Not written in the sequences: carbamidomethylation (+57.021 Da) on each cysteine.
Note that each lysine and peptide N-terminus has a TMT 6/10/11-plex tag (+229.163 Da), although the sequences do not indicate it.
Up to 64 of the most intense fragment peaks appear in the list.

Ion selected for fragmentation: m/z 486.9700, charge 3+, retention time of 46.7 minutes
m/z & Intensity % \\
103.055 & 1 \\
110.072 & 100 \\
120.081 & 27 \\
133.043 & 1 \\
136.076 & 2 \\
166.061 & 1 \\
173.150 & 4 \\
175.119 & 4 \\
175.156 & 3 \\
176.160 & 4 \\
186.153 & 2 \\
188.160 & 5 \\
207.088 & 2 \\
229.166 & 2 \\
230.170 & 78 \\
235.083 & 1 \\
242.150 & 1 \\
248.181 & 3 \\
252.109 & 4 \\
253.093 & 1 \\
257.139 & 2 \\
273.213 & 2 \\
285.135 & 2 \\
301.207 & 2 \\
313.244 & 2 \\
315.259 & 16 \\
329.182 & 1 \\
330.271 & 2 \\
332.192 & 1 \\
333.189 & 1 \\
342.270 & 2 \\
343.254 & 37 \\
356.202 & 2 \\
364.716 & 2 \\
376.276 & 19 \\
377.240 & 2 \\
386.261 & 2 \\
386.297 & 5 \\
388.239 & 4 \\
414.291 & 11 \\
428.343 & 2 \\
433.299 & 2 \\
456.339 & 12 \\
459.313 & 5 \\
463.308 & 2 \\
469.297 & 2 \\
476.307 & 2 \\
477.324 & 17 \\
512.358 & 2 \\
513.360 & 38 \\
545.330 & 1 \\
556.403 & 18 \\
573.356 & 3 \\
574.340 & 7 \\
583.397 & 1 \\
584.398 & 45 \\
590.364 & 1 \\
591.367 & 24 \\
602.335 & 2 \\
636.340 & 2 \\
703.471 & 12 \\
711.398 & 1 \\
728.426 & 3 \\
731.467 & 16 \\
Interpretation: LLGAFHNTK
Estimated confidence: high
Molecular formula: C62[13C]8H113N15[15N]2O16
Theoretical neutral mass: 1457.8760 Da
Backbone bonds with an ion: 8 of 8
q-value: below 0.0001
Protein's organism: Mus musculus
Order not fixed by the main ion series: none
Peak labels: 376.276 y1 +K, 477.324 y2 +T, 591.367 y3 +N, 728.426 y4 +H, 364.716 y4++, 343.254 b1 +L, 456.339 b2 +L, 513.360 b3 +G, 584.398 b4 +A, 731.467 b5 +F, 459.313 y2-H2O, 573.356 y3-H2O, 574.340 y3-NH3, 711.398 y4-NH3, 356.202 y4-NH3++, 315.259 a1, 428.343 a2, 556.403 a4, 703.471 a5, 242.150 int(LGA), 252.109 int(HN), 257.139 int(FH-CO), 285.135 int(FH), 110.072 Imm-H, 120.081 Imm-F, 230.170 tag ion

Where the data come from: Sample source (organism): Mus musculus. Sample conditions: material: skeletal muscle. Digestion was done with trypsin. The mass spectrometer used for acquisition was Q Exactive HF.